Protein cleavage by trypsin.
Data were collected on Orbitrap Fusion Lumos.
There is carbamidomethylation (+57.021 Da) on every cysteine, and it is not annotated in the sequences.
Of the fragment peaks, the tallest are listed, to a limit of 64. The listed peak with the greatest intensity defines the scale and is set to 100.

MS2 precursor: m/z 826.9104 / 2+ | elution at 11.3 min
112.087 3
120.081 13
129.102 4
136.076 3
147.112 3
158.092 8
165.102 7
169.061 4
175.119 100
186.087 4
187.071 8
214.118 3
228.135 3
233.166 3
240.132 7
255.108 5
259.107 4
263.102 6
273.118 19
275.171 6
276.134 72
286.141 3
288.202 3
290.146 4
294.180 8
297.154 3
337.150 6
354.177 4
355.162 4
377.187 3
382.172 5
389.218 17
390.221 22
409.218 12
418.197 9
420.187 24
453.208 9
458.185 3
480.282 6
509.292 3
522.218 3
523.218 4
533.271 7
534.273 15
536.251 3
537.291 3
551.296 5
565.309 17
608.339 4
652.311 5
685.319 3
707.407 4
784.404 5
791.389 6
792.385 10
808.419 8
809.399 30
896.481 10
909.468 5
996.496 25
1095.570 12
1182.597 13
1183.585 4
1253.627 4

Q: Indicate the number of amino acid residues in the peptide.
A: 16 amino acid residues.

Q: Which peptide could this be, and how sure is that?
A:
#1 EGVNASVSSDVQSVFK | 99%

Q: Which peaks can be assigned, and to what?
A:
- immonium F, 120.081
- y1-18, 129.102
- y1, 147.112
- b2-18, 169.061
- b2, 187.071
- b3, 286.141
- y2, 294.180
- b4-18, 382.172
- b5-18, 453.208
- y4, 480.282
- y5, 608.339
- y6, 707.407
- y8, 909.468
- y9, 996.496
- y10, 1095.570
- y11, 1182.597
- y12, 1253.627